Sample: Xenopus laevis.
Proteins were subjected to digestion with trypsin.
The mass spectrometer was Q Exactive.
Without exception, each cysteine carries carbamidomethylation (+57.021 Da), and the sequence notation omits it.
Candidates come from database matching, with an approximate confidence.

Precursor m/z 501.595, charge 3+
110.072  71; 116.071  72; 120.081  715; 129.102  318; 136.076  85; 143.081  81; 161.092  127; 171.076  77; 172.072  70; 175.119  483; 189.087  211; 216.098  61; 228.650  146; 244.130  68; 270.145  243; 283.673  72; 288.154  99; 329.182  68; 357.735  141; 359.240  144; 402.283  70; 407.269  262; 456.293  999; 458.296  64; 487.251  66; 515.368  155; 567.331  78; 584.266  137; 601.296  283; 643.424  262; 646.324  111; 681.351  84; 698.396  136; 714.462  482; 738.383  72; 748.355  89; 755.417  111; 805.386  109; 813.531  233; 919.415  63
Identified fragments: 175.119 y1, 359.240 y3, 456.293 y4, 228.650 y4++, 698.396 y6, 755.417 y7, 329.182 b3, 487.251 b5, 244.130 b5++, 601.296 b6, 805.386 b8, 567.331 y5-NH3, 738.383 y7-NH3, 584.266 b6-NH3, 172.072 internal GN, 120.081 imm. F
Putative peptide: KAETGNFGNQPALR
Probability correct: 99%
PTMs: none
Chemical formula: C64H103N21O21
Matched intensity: 51%
Cleavages seen: 8 of 13
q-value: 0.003
Taxon: Xenopus laevis
Cleavage: one end was not made by the enzyme
Residues the ladder does not order: K1-E3, T4-G5, N9-Q10, A12-L13